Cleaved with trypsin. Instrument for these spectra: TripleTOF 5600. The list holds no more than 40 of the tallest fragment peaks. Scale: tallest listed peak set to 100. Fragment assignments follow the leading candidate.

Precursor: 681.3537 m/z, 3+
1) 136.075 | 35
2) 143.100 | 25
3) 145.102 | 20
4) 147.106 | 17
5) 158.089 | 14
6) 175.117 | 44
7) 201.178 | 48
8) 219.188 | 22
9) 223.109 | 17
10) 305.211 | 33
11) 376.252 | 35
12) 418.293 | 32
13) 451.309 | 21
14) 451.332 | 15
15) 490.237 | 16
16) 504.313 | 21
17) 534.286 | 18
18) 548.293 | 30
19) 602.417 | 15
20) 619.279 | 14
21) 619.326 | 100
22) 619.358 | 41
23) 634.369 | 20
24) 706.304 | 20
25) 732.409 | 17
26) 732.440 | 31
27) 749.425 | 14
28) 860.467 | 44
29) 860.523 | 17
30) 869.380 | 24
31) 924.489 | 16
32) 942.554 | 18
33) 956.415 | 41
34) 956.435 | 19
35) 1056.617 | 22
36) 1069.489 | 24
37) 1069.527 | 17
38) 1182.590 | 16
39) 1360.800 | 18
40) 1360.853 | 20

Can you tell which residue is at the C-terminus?
That is arginine (R).

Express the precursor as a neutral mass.
The value is 2041.039 Da, the product of (m/z − 1.00728) and 3.

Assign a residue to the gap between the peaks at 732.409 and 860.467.
Gap 128.058: glutamine (Q), residue mass 128.059.

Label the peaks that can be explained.
175.12 y_1 +R, 490.24 y_3 +WE, 619.28 y_4 +E, 706.30 y_5 +S, 869.38 y_6 +Y, 956.42 y_7 +S, 1069.49 y_8 +L, 1182.59 y_9 +L, 376.25 b_1 +[iTRAQ8plex]-A, 504.31 b_2 +Q, 619.33 b_3 +D, 732.41 b_4 +I, 860.47 b_5 +Q, 158.09 y_1-NH3, 136.08 immonium Y, 305.21 tag ion

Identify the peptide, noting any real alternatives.
#1 [iTRAQ8plex]-AQDIQLLSYSEWER, probability 99%